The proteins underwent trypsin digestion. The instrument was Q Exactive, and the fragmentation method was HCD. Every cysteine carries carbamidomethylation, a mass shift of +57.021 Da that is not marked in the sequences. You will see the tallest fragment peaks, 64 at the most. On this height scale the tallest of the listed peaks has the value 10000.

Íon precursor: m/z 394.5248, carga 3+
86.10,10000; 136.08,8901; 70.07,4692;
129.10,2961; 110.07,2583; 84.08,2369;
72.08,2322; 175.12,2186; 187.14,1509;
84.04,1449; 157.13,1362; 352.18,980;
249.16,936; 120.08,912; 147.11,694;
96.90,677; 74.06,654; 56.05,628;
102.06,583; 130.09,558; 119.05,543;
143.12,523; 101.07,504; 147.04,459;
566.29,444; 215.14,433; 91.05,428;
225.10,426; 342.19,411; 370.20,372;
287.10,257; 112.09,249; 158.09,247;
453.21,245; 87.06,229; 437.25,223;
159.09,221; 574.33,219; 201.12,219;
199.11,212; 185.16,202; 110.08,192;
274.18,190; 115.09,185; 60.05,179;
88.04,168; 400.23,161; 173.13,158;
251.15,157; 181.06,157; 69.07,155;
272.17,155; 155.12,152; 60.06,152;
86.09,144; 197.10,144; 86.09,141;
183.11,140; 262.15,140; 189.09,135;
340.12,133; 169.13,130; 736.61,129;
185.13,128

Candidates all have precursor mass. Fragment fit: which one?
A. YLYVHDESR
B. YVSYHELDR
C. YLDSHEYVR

(C)
In terms of matched b and y ions, the counts are 3 for A, 1 for B and 6 for C.

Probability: 0.99
Assigned peaks: 60.05 immonium S; 72.08 immonium V; 84.04 immonium E-H2O; 86.10 immonium L/I; 88.04 immonium D; 102.06 immonium E; 110.07 immonium H; 112.09 immonium R-NH3; 136.08 immonium Y; 158.09 y1-NH3; 175.12 y1; 197.10 SH-CO internal; 225.10 SH internal; 249.16 a2; 274.18 y2; 352.18 y5++; 437.25 y3; 453.21 y7++; 566.29 y4